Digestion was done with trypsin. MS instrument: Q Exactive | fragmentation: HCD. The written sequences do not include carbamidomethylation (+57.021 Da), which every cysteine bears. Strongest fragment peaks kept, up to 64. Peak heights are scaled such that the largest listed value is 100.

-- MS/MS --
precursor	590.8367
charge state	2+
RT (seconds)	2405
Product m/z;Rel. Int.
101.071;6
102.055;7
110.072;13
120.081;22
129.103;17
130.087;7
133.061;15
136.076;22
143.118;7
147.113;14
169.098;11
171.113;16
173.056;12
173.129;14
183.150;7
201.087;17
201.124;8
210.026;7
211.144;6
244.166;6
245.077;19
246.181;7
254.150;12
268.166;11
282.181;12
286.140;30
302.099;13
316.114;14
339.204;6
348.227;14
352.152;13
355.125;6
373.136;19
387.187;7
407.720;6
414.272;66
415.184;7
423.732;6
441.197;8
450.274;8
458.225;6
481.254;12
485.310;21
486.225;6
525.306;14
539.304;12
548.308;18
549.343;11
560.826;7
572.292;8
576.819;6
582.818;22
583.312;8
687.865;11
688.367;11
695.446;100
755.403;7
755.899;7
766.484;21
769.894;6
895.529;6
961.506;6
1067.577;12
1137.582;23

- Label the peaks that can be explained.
  immonium E at 102.055, y1-H2O at 129.103, y1-NH3 at 130.087, a2 at 143.118, y1 at 147.113, b2 at 171.113, y2 at 246.181, int PAV at 268.166, int API at 282.181, b3 at 286.140, int GDE at 302.099, int DEA at 316.114, int APAV at 339.204, y7(2+) at 348.227, int GDEA at 373.136, a4 at 387.187, y4 at 414.272, b4 at 415.184, int PIAPA at 450.274, a5 at 458.225, y5 at 485.310, b5 at 486.225, int PIAPAV at 549.343, y7 at 695.446, y8 at 766.484, y9 at 895.529, y11 at 1067.577

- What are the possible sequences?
  LGDEAPIAPAVK
Estimated probability: 0.99
Next best: -

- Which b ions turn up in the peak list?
  b2, b3, b4 and b5.

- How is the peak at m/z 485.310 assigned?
  Identity of m/z 485.310: y5 - the last 5 residues (APAVK), charge 1+.

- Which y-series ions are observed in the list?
  y1, y2, y4, y5, y7, y8, y9 and y11.

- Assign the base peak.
  It is y7 at m/z 695.446: the last 7 residues (PIAPAVK), charge 1+.